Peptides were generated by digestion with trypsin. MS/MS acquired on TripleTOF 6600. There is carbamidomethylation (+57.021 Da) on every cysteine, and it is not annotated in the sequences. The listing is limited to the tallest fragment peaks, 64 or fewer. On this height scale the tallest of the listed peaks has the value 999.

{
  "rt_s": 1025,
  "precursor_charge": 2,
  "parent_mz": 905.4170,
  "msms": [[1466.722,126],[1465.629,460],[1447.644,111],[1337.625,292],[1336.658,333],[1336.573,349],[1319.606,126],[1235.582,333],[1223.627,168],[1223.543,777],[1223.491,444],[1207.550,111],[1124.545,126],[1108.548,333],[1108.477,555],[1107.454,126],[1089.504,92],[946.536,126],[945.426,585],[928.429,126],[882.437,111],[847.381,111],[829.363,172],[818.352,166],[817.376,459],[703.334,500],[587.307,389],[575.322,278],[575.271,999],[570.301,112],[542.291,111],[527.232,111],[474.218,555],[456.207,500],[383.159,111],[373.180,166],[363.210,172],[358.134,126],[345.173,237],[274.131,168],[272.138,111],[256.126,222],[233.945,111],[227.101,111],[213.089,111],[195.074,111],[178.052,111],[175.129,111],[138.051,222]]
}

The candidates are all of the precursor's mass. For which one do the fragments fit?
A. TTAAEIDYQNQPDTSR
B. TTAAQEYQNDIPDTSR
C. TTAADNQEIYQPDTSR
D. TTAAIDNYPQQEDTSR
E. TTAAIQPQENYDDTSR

Chosen: A (TTAAEIDYQNQPDTSR).

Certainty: 99%
Explained peaks: 575.271 (y5); 703.334 (y6); 817.376 (y7); 945.426 (y8); 1223.543 (y10); 1465.629 (y12); 345.173 (b4); 474.218 (b5); 587.307 (b6); 1447.644 (b13); 928.429 (y8-NH3); 1319.606 (y11-NH3); 256.126 (b3-H2O); 456.207 (b5-H2O); 847.381 (b8-H2O); 1089.504 (b10-H2O)